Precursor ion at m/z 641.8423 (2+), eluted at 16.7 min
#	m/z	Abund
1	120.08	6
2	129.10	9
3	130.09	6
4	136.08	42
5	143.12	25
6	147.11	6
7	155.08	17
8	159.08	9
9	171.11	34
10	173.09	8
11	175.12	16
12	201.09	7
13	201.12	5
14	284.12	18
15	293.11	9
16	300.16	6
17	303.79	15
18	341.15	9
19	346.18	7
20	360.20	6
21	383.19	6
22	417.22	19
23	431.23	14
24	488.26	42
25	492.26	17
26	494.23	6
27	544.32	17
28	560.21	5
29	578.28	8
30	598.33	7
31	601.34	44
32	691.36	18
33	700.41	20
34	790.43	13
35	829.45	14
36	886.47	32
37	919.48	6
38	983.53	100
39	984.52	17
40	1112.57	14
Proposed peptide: unidentified

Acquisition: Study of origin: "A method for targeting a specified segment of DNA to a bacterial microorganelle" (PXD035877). The sample analysed here came from Escherichia coli. Experimental condition: strain: JW0336 (Keio collection, lacI deletion); material: affinity-purified Pdu microcompartments; treatment: L-arabinose induction; dose: 0.4% L-arabinose; time: 1 h induction; medium: M9 minimal medium with 0.2% glucose; extract: SDS-PAGE gel band tryptic digest; method: nanoLC C18, solariX XR FT-ICR, HCD MS/MS. The digestion used trypsin. Fragmentation by HCD.